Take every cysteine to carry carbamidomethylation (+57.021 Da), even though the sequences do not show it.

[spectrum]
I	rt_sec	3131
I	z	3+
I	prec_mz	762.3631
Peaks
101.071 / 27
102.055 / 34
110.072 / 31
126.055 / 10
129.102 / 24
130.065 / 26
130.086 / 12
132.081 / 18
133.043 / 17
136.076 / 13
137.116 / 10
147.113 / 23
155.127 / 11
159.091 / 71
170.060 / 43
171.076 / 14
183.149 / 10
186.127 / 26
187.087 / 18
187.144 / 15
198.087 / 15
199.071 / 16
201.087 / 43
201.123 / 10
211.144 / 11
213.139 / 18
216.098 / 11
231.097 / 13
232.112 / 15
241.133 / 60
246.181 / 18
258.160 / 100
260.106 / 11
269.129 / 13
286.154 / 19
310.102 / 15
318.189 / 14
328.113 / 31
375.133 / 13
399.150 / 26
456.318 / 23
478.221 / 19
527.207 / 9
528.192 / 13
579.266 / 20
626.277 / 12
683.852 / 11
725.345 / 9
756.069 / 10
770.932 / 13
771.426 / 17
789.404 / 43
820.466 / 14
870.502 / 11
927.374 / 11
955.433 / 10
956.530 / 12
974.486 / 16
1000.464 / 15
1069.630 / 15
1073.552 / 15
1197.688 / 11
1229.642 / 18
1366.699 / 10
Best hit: WVCVDCVHGVVGQPLTCYK[+8.0142]
Confidence: secure, 99%
Elemental formula: C94[13C]6H153N25[15N]2O28S3 | Mass error: -0.3 ppm | Explained intensity: 39% | Backbone bonds with an ion: 10 of 18 | From protein: DNA repair protein complementing XP-C cells (XPC, Q01831) | Species: Homo sapiens | Observed mass: 2284.067 Da | Order taken from the database: W1-V2, C3-V7, G9-V10, G12-Q13, P14-L15
Marked peaks:
ion	m/z
a2	258.160
W immonium	159.091
y6	789.404
H immonium	110.072
Q immonium	101.071
y4	579.266
y3	478.221
b2	286.154
y11	1229.642
C(cam) immonium	133.043
y8	974.486
y9	1073.552
y17²⁺	1000.464
y2	318.189
Y immonium	136.076
y3-NH3²⁺	231.097
int CVD	375.133
y12²⁺	683.852
y1	155.127
y1-H2O	137.116
y12	1366.699

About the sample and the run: Taxonomy: Homo sapiens. The protease here was trypsin. Fragmentation: HCD; instrument: Q Exactive.